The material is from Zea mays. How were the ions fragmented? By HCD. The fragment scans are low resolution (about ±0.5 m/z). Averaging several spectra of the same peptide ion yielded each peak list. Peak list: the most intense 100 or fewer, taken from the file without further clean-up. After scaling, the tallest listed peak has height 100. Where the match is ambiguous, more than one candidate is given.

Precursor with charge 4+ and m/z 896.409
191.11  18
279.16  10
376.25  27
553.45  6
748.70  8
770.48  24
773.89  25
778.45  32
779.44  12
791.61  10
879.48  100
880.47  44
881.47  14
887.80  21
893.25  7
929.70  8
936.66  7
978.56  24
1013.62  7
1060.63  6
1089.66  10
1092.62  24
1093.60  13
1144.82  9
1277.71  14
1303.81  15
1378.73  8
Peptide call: AFFDVHDQEGSHPGGIHLEMTGQNVTEC[Carbamidomethyl]IGGSR (0.90)
Mods: carbamidomethylation on C28; Molecular formula: C151H228N46O52S2; Explained intensity: 69%
Peak labels: a2 at 191.11; y4 at 376.25; y7 at 778.45; y7+i at 779.44; b15^2 at 791.61; y8 at 879.48; y8+i at 880.47; y9 at 978.56; b9 at 1089.66; y10 at 1092.62; y10+i at 1093.60; b21-H2O^2 at 1144.82; y12 at 1277.71; y13 at 1378.73